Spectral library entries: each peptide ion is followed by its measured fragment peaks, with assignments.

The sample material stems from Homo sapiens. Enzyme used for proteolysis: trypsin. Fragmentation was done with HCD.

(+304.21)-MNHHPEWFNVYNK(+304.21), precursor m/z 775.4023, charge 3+
110.071	100	immonium H
120.081	18	immonium F
136.076	10	immonium Y
175.119	18	?
227.102	21	int. PE
227.752	22	?
230.171	30	?
233.182	18	?
305.215	44	cleaved tag
388.290	28	?
404.285	12	?
412.711	15	b4^2
451.321	76	y1
525.762	10	b6^2
532.341	17	?
548.377	10	?
550.298	25	b2
565.364	17	y2
566.352	16	?
645.424	13	?
648.366	12	?
659.365	21	a3
678.447	16	?
687.357	51	b3
728.425	24	y3
748.446	19	?
749.856	10	?
777.440	22	?
789.445	12	?
796.424	11	a4
797.424	13	?
824.416	25	b4
890.523	26	?
1083.142	12	?
1083.631	14	?
1389.713	13	?
1390.700	13	?
1391.708	13	?
1393.726	14	?
1396.739	10	?
Confidence in the match: firm, 99%

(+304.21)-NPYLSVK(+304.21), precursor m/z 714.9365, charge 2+
110.071	46	?
120.081	12	?
136.075	22	immonium Y
175.119	20	?
227.747	8	?
230.171	25	?
233.180	15	?
261.122	15	int. PY
305.215	36	cleaved tag
388.289	11	?
390.305	11	?
391.262	18	a1
418.300	14	?
419.257	100	b1
451.320	68	y1
505.330	8	?
516.310	8	b2
550.387	19	y2
564.404	8	?
625.385	8	?
637.418	47	y3
651.378	15	a3
679.371	25	b3
687.416	15	?
692.385	14	?
698.864	8	?
705.447	9	?
750.503	24	y4
764.463	9	a4
792.458	31	b4
849.458	16	?
861.476	9	b5-18
879.483	14	b5
1010.618	44	y6
1145.599	15	?
1267.741	21	?
1268.741	28	?
1271.751	13	?
1272.753	13	?
1273.752	23	?
Confidence in the match: firm, 99%

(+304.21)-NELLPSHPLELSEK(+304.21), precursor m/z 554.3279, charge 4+
110.071	40	immonium H
120.081	24	?
136.076	11	?
183.149	42	?
201.087	29	?
211.144	19	?
230.171	9	?
245.150	20	?
255.134	13	?
273.145	60	?
305.215	12	cleaved tag
318.207	11	?
323.226	4	?
326.171	67	?
344.182	65	?
356.145	4	?
388.289	9	?
419.258	6	b1
445.245	14	?
451.321	86	y1
473.223	26	?
522.358	100	?
538.353	20	?
541.338	5	?
548.299	27	b2
565.365	4	?
580.363	10	y2
605.359	5	?
621.425	5	?
635.398	73	?
661.386	19	b3
667.394	9	y3
717.898	4	b10^2
764.483	14	?
774.474	7	b4
782.476	15	?
805.429	4	?
835.524	6	?
897.502	16	?
1119.660	6	y7
Confidence in the match: good, 90%

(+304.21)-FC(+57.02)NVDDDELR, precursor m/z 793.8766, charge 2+
112.087	10	immonium R-17
158.092	23	y1-17
175.119	91	y1
230.171	16	?
233.181	9	?
271.176	20	y2-17
275.080	10	int. C(+57.02)N
288.203	100	y2
305.215	16	cleaved tag
417.245	97	y3
424.289	18	a1
452.284	28	b1
532.271	100	y4
612.313	12	b2
630.273	9	y5-17
647.298	94	y5
726.357	34	b3
762.323	13	y6
797.429	9	a4
825.424	12	b4
861.394	12	y7
940.451	17	b5
958.409	11	y8-17
975.436	9	y8
1055.479	12	b6
1135.465	24	y9
1170.507	23	b7
1282.533	12	?
1299.547	18	b8
1354.563	8	?
1357.579	12	?
1407.590	9	?
1408.581	20	?
1412.595	16	?
1413.595	17	?
1424.607	26	?
1425.603	73	?
1426.602	90	?
1429.612	52	?
1431.617	64	?
Confidence in the match: firm, 99%

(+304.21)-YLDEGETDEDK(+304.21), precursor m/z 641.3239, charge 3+
110.071	43	?
136.076	58	immonium Y
175.119	35	?
187.071	25	int. EG
217.082	31	int. TD
230.172	18	?
235.119	13	?
245.077	28	int. DE
305.215	37	cleaved tag
319.172	14	?
320.183	13	?
368.709	12	?
388.290	21	?
406.264	21	?
411.212	25	?
440.284	12	a1
451.321	83	y1
468.280	54	b1
566.294	18	?
566.349	65	y2
581.364	35	b2
634.356	15	?
637.331	19	?
639.357	13	?
677.383	16	y3-18
695.391	34	y3
696.390	100	b3
720.368	16	?
736.409	60	?
738.378	17	?
810.415	23	y4
821.416	24	?
825.432	41	b4
839.428	31	?
882.453	46	b5
899.476	24	?
970.509	32	?
983.497	14	a6
1011.496	25	b6
1121.588	14	?
Confidence in the match: firm, 99%

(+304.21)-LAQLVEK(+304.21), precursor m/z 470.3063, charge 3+
110.071	2	?
120.081	24	?
169.133	2	?
185.164	4	?
197.128	3	?
200.103	4	int. AQ
201.123	4	int. VE-28
226.164	3	y1^2
229.118	2	int. VE
230.172	6	?
237.123	3	?
245.172	5	?
253.685	3	?
281.680	4	y2-18^2
305.215	9	cleaved tag
309.201	3	?
362.237	3	?
376.253	3	?
388.289	3	?
390.305	7	a1
418.299	35	b1
451.321	31	y1
475.319	8	?
489.336	53	b2
506.362	15	?
539.315	9	?
562.352	10	y2-18
574.388	7	?
580.363	57	y2
589.400	11	a3
616.391	2	?
617.394	100	b3
679.431	16	y3
685.456	3	?
702.483	6	a4
703.426	7	?
707.404	2	?
713.449	3	b4-17
730.477	27	b4
792.514	3	y4
Confidence in the match: firm, 99%